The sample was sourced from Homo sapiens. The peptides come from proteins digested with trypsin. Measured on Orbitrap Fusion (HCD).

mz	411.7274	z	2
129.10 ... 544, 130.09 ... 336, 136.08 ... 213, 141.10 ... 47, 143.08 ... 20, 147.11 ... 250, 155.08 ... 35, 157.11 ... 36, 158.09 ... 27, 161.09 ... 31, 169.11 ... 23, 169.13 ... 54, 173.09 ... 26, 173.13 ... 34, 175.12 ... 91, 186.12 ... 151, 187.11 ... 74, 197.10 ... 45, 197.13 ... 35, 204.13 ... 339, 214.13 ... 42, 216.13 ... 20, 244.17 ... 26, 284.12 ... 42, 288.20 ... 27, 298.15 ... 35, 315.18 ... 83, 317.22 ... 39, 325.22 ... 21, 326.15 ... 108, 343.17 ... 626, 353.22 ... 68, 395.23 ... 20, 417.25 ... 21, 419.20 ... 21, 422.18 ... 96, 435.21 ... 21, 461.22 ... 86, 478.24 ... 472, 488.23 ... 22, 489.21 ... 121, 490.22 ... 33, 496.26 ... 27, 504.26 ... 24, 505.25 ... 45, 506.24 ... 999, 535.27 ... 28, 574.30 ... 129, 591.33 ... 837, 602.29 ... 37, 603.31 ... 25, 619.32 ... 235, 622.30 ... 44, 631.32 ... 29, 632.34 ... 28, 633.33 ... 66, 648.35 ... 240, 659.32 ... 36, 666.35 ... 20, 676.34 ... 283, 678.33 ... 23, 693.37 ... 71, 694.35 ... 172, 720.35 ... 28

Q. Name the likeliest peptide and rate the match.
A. RGEYLGK, almost certain

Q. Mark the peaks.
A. 129.10 = y1-H2O+, 130.09 = y1-NH3+, 136.08 = immonium Y, 147.11 = y1+, 186.12 = y2-H2O+, 187.11 = y2-NH3+, 197.10 = b2-NH3+, 204.13 = y2+, 214.13 = b2+, 315.18 = a3+, 317.22 = y3+, 326.15 = b3-NH3+, 343.17 = b3+, 478.24 = a4+, 488.23 = b4-H2O+, 489.21 = b4-NH3+, 506.24 = b4+, 591.33 = a5+, 602.29 = b5-NH3+, 619.32 = b5+, 648.35 = a6+, 659.32 = b6-NH3+, 666.35 = y6+, 676.34 = b6+

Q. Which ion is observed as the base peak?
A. That's b4+ at m/z 506.24, in other words the first 4 residues (RGEY), charge 1+.

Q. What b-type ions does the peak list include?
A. b2, b3, b4, b5 and b6.